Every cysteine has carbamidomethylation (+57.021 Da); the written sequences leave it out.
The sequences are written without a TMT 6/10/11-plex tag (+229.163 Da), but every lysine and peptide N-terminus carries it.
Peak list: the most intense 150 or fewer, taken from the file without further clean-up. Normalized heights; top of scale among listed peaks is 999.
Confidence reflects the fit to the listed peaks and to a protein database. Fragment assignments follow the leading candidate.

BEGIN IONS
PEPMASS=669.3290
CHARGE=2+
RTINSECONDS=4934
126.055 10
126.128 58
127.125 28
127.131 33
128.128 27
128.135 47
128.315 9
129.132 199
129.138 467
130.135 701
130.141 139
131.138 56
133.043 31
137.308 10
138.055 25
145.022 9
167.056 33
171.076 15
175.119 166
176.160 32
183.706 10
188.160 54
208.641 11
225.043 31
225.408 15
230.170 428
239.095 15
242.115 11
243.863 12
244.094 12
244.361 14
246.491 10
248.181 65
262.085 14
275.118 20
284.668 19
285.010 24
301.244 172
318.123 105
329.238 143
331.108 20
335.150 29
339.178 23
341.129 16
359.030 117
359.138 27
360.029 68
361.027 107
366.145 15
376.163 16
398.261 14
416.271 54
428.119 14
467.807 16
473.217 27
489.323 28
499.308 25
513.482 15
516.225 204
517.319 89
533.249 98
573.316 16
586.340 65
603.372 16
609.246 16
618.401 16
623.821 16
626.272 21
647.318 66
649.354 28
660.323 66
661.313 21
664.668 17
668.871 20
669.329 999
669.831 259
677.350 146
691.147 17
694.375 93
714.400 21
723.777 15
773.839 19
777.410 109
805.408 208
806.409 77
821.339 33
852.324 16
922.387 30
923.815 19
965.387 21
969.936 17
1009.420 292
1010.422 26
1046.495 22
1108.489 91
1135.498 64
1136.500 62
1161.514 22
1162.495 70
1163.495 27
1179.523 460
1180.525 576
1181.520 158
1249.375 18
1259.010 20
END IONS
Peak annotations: 175.119 [y1 +R], 335.150 [y2 +C], 533.249 [y4 +PT], 661.313 [y5 +Q], 821.339 [y6 +C], 922.387 [y7 +T], 1009.420 [y8 +S], 329.238 [b1 +V], 416.271 [b2 +S], 517.319 [b3 +T], 677.350 [b4 +C], 805.408 [b5 +Q], 318.123 [y2-NH3], 516.225 [y4-NH3], 398.261 [b2-H2O], 499.308 [b3-H2O], 301.244 [a1], 489.323 [a3], 649.354 [a4], 777.410 [a5], 660.323 [parent-H2O(2+)], 669.329 [parent(2+)], 341.129 [internal PTC-H2O], 359.138 [internal PTC], 133.043 [immonium C(cam)], 230.170 [cleaved tag], 126.128 [tag reporter], 127.125 [tag reporter], 127.131 [tag reporter], 128.128 [tag reporter], 128.135 [tag reporter], 129.132 [tag reporter], 129.138 [tag reporter], 130.135 [tag reporter], 130.141 [tag reporter], 131.138 [tag reporter], 669.831 [parent(2+) isotope], 806.409 [b5 isotope], 1010.422 [y8 isotope]
First choice: VSTCQPTCR
Match probability: 99%
Alternatives: none close
Molecular formula: C50[13C]4H93N16[15N]O18S2 | Monoisotopic mass: 1336.6430 Da | Error: +0.3 ppm | Bond coverage: 7 of 8 | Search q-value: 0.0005 | Source protein: Mucin-5AC (MUC5AC, P98088) | Protein positions: 714-722 | Taxon: Homo sapiens | Peptide ends: one end was not made by the enzyme | Residues the ladder does not order: P6-T7

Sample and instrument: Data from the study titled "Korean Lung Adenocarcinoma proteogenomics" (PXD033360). Source organism: Homo sapiens. Sample details: material: lung tissue; clinical group: never-smoker lung adenocarcinoma without EGFR or ALK alteration; extract: tryptic peptides, high-pH reversed-phase fraction, global proteome; fraction: 10. Digestion was done with trypsin. Acquisition: HCD on Q Exactive.